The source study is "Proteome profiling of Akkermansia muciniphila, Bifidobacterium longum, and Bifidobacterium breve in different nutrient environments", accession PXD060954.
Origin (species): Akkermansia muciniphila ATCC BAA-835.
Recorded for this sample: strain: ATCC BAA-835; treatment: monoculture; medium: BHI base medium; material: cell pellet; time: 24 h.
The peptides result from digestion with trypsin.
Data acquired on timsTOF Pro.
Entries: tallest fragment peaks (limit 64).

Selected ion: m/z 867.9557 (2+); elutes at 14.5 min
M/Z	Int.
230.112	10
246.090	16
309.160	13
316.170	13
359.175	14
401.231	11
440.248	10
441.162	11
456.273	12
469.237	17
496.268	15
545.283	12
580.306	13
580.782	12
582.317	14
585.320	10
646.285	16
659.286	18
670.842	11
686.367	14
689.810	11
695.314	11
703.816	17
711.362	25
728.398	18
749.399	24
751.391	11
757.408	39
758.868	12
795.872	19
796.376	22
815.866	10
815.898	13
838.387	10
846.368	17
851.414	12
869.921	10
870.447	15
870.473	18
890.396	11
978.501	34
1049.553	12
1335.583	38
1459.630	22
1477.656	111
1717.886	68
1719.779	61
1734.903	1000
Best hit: KVVEETAPYAAAFKPN (likely, 75%); alternatively another sequence or form (long shot, 25%)
Precursor neutral mass: 1733.897 Da
Peak assignments: {"230.112": "y2", "456.273": "b4", "580.306": "b11++", "585.320": "b5", "686.367": "b6", "757.408": "b7", "978.501": "y9", "1049.553": "y10", "1734.903": "precursor"}